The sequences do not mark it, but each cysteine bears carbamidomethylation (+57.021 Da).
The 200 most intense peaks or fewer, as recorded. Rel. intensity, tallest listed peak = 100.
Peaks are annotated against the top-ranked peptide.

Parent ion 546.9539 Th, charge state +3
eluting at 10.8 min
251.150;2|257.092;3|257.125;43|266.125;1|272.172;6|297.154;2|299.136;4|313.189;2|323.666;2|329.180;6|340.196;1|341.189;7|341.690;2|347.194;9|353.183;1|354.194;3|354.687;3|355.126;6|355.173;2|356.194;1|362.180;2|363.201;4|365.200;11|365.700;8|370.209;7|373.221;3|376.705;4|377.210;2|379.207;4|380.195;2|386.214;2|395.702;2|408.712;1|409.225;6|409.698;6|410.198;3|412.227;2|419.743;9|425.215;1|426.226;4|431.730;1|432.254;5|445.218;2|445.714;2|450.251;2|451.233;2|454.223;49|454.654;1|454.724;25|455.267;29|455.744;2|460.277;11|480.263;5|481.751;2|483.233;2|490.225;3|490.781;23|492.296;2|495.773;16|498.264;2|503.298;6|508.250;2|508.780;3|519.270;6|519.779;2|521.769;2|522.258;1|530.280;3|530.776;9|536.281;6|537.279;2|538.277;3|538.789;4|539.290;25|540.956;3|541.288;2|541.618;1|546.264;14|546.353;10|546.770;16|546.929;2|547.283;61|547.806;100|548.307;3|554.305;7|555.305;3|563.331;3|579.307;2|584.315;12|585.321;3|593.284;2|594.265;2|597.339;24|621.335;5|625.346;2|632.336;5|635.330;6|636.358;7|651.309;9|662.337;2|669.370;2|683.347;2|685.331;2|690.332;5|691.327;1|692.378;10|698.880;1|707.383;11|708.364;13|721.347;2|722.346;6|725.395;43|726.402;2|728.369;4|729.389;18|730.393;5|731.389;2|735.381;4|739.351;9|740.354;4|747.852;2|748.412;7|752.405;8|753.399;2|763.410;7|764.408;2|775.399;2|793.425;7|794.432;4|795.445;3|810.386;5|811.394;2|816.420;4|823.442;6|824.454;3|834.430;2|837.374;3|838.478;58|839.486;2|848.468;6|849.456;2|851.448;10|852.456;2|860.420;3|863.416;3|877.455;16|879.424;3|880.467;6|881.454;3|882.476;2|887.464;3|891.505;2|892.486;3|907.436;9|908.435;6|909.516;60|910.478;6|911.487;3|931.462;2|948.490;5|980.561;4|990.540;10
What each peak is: y4+ at 432.254 | y5+ at 503.298 | y6+ at 632.336 | y7+ at 729.389 | y7++ at 365.200 | y8+ at 816.420 | y8++ at 408.712 | y9+ at 887.464 | b6+ at 584.315 | b7++ at 341.189 | b8+ at 752.405 | b8++ at 376.705 | b9+ at 823.442 | b9++ at 412.227 | b10+ at 910.478 | b10++ at 455.744 | b15++ at 683.347 | y7-H2O++ at 356.194 | y11-H2O++ at 519.270 | b8-NH3+ at 735.381 | a9+ at 795.445 | a10+ at 882.476 | prec-H2O+++ at 540.956 | b7++ iso1 at 341.690 | y7++ iso1 at 365.700 | b8++ iso1 at 377.210 | prec-H2O+++ iso1 at 541.288 | prec-H2O+++ iso2 at 541.618 | b6+ iso1 at 585.321 | y7+ iso1 at 730.393 | y7+ iso2 at 731.389 | b10+ iso1 at 911.487
Possible sequences:
  RPTTGAPAASPEAGTVR [90%]
Modified residues: none
Chemical formula: C68H115N23O24
Precursor mass error: -5.3 ppm
Matched intensity: 12%
Backbone bonds with an ion: 9 of 16
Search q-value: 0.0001
Protein match: Serine/threonine kinase PKN13 (pkn13, Q1DGB7)
Residues: 379-395
Residues the ladder does not order: R1-A6, G14-T15, V16-R17
Probably co-isolated: NAAIQHIEAK, 2+, precursor 547.80. Ions: b3+ at 257.125 | y3+ at 347.194 | b4+ at 370.209 | y4+ at 460.277 | b5+ at 498.264 | y5+ at 597.339 | b6+ at 635.330 | y6+ at 725.395 | b7+ at 748.412 | y7+ at 838.478 | b8+ at 877.455 | y8+ at 909.516 | b9+ at 948.490

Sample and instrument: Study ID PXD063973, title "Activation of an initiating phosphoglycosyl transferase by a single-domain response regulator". Sample species: Myxococcus xanthus DK 1622. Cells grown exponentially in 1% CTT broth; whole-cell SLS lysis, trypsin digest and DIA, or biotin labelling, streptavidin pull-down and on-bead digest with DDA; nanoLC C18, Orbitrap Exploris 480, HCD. Sample conditions: strain: DK1622 background; material: cells. Digestion enzyme: trypsin. Instrument: Orbitrap Exploris 480; fragmentation: HCD.